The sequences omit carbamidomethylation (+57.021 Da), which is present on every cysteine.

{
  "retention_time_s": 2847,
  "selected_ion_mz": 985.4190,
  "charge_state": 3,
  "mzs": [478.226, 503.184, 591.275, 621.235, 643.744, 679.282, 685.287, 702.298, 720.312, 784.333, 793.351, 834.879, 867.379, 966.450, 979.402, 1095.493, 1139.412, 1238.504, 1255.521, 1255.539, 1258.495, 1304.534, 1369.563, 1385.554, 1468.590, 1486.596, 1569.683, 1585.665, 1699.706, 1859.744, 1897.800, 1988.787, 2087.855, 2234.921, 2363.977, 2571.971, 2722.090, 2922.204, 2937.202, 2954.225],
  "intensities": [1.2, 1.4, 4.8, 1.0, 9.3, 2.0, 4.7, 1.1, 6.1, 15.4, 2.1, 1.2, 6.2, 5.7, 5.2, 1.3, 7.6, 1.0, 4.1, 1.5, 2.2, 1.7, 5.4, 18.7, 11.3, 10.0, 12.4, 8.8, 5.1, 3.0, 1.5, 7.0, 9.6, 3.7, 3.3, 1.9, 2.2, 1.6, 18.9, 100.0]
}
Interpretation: GSHSHDM[+15.9949]GGQEFVTVNCEVFENENSK (0.90)
Matched intensity: 88%
Bonds covered: 12 of 25
Precursor neutral mass: 2953.235 Da
Peak assignments:
* 2954.225 = precursor
* 1385.554 = b13
* 784.333 = b15-18^2
* 1569.683 = y13
* 1468.590 = b14-18
* 1486.596 = b14
* 2087.855 = b19
* 643.744 = b12^2
* 1585.665 = b15
* 1139.412 = b11
* 1988.787 = b18
* 867.379 = y7
* 720.312 = y6
* 966.450 = y8
* 1369.563 = y11
* 979.402 = precursor-18^3
* 1699.706 = b16
* 591.275 = y5
* 685.287 = y11^2
* 1255.521 = y10
* 2234.921 = b20
* 2363.977 = b21
* 1859.744 = b17
* 1095.493 = y9
* 834.879 = y14^2
* 702.298 = y6-18
* 621.235 = b6
* 1238.504 = y10-17

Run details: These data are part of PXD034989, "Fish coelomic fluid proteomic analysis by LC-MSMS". The peptides result from digestion with trypsin. The peptides were measured on timsTOF Pro.